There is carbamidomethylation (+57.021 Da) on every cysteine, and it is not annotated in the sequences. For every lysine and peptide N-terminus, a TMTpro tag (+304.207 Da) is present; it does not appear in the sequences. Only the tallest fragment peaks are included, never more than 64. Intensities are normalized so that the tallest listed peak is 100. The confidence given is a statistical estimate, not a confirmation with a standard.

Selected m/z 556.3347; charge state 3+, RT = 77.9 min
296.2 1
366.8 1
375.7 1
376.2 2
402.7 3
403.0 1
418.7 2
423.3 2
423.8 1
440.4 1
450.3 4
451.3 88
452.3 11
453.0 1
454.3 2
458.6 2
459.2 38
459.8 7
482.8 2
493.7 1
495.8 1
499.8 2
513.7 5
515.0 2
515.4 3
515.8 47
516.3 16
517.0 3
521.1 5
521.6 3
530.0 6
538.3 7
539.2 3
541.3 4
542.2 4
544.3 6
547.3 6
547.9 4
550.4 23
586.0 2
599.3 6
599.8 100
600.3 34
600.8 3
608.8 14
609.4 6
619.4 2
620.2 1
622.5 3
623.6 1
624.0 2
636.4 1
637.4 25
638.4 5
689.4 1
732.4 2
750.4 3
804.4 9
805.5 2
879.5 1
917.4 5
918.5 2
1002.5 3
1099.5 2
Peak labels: y1+ (451.3), y2+ (550.4), y3+ (637.4), y4+ (750.4), b2+ (521.1), b5+ (804.4), b5++ (402.7), b6+ (917.4), b6++ (459.2), b7++ (515.8), b9++ (608.8), y3-H2O+ (619.4), b6-H2O++ (450.3), b8-H2O+ (1099.5), b9-H2O++ (599.8), y1+ 13C (452.3), y3-H2O+ 13C (620.2), y3+ 13C (638.4), b5+ 13C (805.5), b6+ 13C (918.5)
Best match: DTPADLLSVK, probable, 95%
Calculated mass: 1665.9798 Da | Error: +1.5 ppm | Explained intensity: 70%

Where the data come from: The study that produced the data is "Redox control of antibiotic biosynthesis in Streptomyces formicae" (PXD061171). Species sampled: Streptomyces formicae. Peptides were generated by digestion with trypsin. Instrument: Orbitrap Eclipse (fragmentation by CID). Fragments were measured at unit resolution, so match them within 0.5 m/z.